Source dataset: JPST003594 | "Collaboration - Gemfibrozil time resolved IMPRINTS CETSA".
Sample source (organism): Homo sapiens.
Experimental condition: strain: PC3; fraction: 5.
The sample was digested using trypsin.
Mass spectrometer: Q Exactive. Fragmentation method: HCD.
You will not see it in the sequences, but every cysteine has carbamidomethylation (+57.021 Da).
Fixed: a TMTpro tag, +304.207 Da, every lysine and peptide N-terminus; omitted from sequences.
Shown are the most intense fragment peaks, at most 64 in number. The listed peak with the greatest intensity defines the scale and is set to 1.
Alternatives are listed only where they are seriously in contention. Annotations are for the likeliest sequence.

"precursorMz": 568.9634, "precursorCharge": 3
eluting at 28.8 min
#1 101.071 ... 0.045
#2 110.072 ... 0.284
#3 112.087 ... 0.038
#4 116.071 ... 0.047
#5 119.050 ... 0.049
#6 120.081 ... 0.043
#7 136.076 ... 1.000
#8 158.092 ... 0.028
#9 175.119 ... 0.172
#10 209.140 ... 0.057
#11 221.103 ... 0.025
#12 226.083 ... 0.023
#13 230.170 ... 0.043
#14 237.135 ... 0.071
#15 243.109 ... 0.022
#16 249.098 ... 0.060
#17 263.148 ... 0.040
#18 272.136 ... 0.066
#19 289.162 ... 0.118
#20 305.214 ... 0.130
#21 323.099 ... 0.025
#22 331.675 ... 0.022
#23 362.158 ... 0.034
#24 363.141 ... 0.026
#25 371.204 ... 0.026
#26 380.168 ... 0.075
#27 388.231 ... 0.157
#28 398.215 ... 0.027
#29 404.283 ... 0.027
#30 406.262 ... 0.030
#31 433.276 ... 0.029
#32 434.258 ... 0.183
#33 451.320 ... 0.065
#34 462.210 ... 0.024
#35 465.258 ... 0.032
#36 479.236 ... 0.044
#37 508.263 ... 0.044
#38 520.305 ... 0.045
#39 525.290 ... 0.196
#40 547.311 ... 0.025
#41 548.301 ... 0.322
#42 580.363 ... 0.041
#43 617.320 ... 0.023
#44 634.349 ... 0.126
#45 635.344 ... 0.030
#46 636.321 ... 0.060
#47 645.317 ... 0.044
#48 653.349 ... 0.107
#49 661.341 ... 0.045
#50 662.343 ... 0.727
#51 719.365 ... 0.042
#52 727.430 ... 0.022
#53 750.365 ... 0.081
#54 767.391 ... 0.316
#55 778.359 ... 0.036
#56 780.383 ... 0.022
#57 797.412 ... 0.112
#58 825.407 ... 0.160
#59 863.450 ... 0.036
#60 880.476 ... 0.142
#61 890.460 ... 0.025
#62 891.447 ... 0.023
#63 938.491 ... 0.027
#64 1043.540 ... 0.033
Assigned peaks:
y1 +R	175.119
y2 +N	289.162
y3 +V	388.231
y4 +H	525.290
y4^2+	263.148
y5 +Q	653.349
y6 +N	767.391
y7 +L	880.476
y8 +Y	1043.540
y10^2+ +NN	636.321
b1 +E	434.258
b2 +N	548.301
b3 +N	662.343
b4 +Y	825.407
b5 +L	938.491
y1-NH3	158.092
y2-NH3	272.136
y3-NH3	371.204
y4-NH3	508.263
y6-NH3	750.365
y7-NH3	863.450
b3-NH3	645.317
a1	406.262
a2	520.305
a3	634.349
a4	797.412
int. HV-CO	209.140
int. HV	237.135
int. NQ	243.109
int. NQH	380.168
int. NQHV	479.236
imm Q	101.071
imm H	110.072
imm R-NH3	112.087
imm Y	136.076
whole tag	305.214
Suggested sequence: ENNYLNQHVNR 0.99
Mods: only the fixed ones
Monoisotopic mass: 1703.8664 Da
Explained intensity: 85%
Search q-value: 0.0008
Protein match: Nucleolar and spindle-associated protein 1 (NUSAP1, Q9BXS6)
Position in protein: 385-395
Organism: Homo sapiens